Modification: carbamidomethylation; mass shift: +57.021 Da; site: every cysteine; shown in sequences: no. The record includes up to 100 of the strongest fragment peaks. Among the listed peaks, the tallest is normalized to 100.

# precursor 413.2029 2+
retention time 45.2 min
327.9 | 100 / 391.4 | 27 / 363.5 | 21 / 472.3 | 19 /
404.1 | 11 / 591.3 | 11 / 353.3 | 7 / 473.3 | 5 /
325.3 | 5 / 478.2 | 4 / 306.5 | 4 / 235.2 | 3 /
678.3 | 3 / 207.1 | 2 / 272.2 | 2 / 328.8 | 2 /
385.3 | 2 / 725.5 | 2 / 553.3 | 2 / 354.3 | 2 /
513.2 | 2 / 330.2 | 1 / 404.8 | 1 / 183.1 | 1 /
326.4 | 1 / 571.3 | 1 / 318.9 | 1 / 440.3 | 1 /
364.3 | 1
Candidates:
1. FSLSEDK: almost certain, 98%
PTMs: none; Precursor error: -0.4 ppm; Explained intensity: 14%; Backbone bonds with an ion: 3 of 6; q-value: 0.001; Order taken from the database: S4-K7
Fragment matches: 478.2 = y4; 591.3 = y5; 678.3 = y6; 235.2 = b2; 207.1 = a2; 404.1 = precursor-H2O^2

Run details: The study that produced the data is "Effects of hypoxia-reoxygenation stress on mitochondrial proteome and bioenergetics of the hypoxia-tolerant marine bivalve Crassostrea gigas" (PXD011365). Material from Magallana gigas was analysed. Recorded for this sample: material: gill mitochondria; extract: phosphoprotein-enriched mitochondrial proteins. The peptides come from proteins digested with trypsin. Dissociation method: CID. Low-resolution MS/MS; allow 0.5 m/z on fragment masses.